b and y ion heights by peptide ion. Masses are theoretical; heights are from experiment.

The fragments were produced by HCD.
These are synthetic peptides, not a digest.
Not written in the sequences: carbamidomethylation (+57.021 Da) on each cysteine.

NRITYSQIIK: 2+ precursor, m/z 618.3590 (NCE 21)
147.113 67 y1
260.197 67 y2
271.151 7 b2
373.281 8 y3
432.222 23 b7++
488.764 52 b8++
545.306 18 b9++
648.346 5 b5
852.483 8 y7
863.437 59 b7
976.521 100 b8
1089.605 71 b9

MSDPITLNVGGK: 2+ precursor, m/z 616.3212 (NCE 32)
147.113 4 y1
204.134 5 y2
219.080 23 b2
261.156 21 y3
294.179 4 y6++
334.107 28 b3
360.224 14 y4
401.245 1 y8++
431.159 7 b4
449.771 80 y9++
474.267 29 y5
507.285 9 y10++
544.244 3 b5
587.351 29 y6
645.291 2 b6
688.399 100 y7
758.375 1 b7
801.483 26 y8
872.418 1 b8
898.536 85 y9
971.487 1 b9
1013.563 21 y10
1028.508 1 b10
1100.595 20 y11

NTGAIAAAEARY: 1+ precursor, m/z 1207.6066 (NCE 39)
182.081 1 y1
216.098 78 b2
273.119 65 b3
338.182 11 y2
344.156 100 b4
409.219 52 y3
457.241 15 b5
528.278 10 b6
538.262 6 y4
599.315 5 b7
609.299 6 y5
670.352 2 b8
680.336 5 y6
751.373 7 y7
864.457 2 y8
992.516 6 y10
1026.533 8 b11

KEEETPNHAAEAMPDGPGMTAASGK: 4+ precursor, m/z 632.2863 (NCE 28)
147.113 3 y1
204.134 5 y2
258.145 2 b2
267.648 2 y6++
291.166 11 y3
333.168 2 y7++
362.203 8 y4
410.205 47 y9++
433.241 15 y5
438.716 13 y10++
483.220 5 b8++
516.230 1 b4
518.738 8 b9++
534.288 36 y6
544.756 40 y12++
554.257 11 b10++
610.276 4 y13++
617.278 4 b5
618.778 27 b11++
645.794 7 y14++
654.297 100 b12++
665.329 14 y7
719.817 66 b13++
722.350 33 y8
819.403 16 y9
825.857 11 b15++
828.373 3 b7
854.368 18 b16++
876.424 14 y10
931.405 5 b18++
965.432 2 b8
991.451 9 y11
1036.469 2 b9
1088.504 7 y12
1107.506 2 b10
1236.549 1 b11
1307.586 2 b12
1438.627 3 b13

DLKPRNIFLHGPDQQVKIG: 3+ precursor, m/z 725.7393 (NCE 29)
189.123 15 y2
229.118 5 b2
317.218 29 y3
416.287 7 y4
419.251 3 b7++
442.745 3 y8++
492.785 5 b8++
539.786 10 y10++
596.328 5 y11++
617.856 26 b10++
646.367 27 b11++
672.404 5 y6
726.404 91 y13++
752.407 25 b13++
816.436 42 b14++
837.494 4 b7
880.466 100 b15++
884.484 7 y8
910.002 8 y16++
930.000 100 b16++
941.505 19 y9
984.562 11 b8
994.047 30 b17++
1078.564 5 y10
1097.647 26 b9
1234.705 12 b10
1291.727 4 b11

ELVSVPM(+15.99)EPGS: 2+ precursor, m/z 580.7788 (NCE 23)
163.071 1 y2
243.134 10 b2
260.124 34 y3
342.202 7 b3
389.167 4 y4
429.234 8 b4
528.303 11 b5
536.202 1 y5
633.255 100 y6
732.323 3 y7
772.391 1 b7
819.355 4 y8
901.434 7 b8
918.424 2 y9

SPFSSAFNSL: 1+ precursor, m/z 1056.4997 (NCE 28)
185.092 18 b2
219.134 5 y2
332.160 75 b3
333.177 13 y3
419.193 61 b4
480.245 10 y4
506.225 35 b5
551.282 8 y5
577.262 100 b6
638.314 11 y6
724.330 82 b7
725.346 15 y7
838.373 57 b8
925.405 45 b9
969.468 13 y9

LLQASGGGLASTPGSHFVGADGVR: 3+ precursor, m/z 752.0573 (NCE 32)
175.119 13 y1
227.175 40 b2
259.140 1 y5++
274.187 1 y2
331.209 67 y3
337.185 1 y7++
355.234 46 b3
426.271 12 b4
446.236 8 y4
479.249 9 y9++
513.303 3 b5
517.273 5 y5
522.765 4 y10++
551.275 4 y11++
570.325 1 b6
574.294 39 y6
599.802 100 y12++
627.346 1 b7
650.326 27 y13++
673.363 28 y7
693.842 21 y14++
729.360 40 y15++
785.902 9 y16++
814.413 10 y17++
820.431 29 y8
842.924 13 y18++
871.434 24 y19++
914.950 37 y20++
950.469 25 y21++
957.490 13 y9
1014.498 6 y22++
1044.522 6 y10
1101.544 9 y11
1198.596 98 y12
1299.644 14 y13
1386.676 22 y14
1457.713 11 y15

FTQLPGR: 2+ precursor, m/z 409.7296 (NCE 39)
175.119 100 y1
232.140 7 y2
329.193 17 y3
442.277 11 y4
570.336 7 y5
671.383 6 y6

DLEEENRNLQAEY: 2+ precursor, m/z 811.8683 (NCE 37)
182.081 95 y1
229.118 100 b2
358.161 35 b3
382.161 4 y3
443.699 3 b7++
487.203 10 b4
500.720 5 b8++
557.262 10 b9++
616.246 5 b5
656.810 2 b11++
721.331 3 b12++
886.390 30 b7
893.448 7 y7
1000.433 65 b8
1007.490 13 y8
1113.517 42 b9
1136.533 13 y9
1241.576 27 b10
1265.576 11 y10
1312.613 8 b11
1394.618 6 y11

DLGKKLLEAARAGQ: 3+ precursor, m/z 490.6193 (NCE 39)
147.076 13 y1
204.098 4 y2
229.118 14 b2
275.135 4 y3
287.159 1 y6++
328.211 1 b6++
431.236 11 y4
502.273 43 y5
520.311 4 b10++
528.812 15 y10++
542.330 4 b5
573.310 100 y6
592.859 4 y11++
621.370 15 y12++
655.414 9 b6
662.391 1 b13++
702.353 84 y7
768.498 1 b7
815.437 52 y8
928.521 36 y9
1039.615 2 b10
1056.616 8 y10

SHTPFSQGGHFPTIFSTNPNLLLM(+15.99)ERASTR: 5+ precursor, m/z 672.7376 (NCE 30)
175.119 4 y1
212.103 8 b4++
225.098 30 b2
326.146 29 b3
433.711 2 y7++
450.204 2 b9++
472.926 40 y12+++
490.253 12 y8++
510.940 4 y13+++
518.733 3 b10++
546.795 19 y9++
570.267 3 b5
592.268 8 b11++
603.337 20 y10++
660.351 22 y17+++
660.359 22 y11++
691.318 20 b13++
708.885 100 y12++
747.860 39 b14++
765.906 16 y13++
816.430 8 y14++
821.394 19 b15++
859.946 7 y15++
864.910 5 b16++
933.481 4 y16++
972.455 4 b18++
1183.528 5 b11

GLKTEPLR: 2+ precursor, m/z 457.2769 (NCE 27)
171.113 5 b2
175.119 6 y1
288.203 1 y2
299.208 4 b3
313.679 1 b6++
372.224 66 y6++
385.256 25 y3
400.255 7 b4
428.766 5 y7++
514.298 23 y4
529.298 5 b5
615.346 100 y5
626.351 1 b6
739.435 1 b7
743.441 27 y6

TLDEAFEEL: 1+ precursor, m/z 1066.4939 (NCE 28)
132.102 15 y1
215.139 33 b2
261.145 21 y2
330.166 50 b3
390.187 17 y3
459.209 61 b4
530.246 100 b5
537.255 25 y4
677.314 70 b6
806.357 48 b7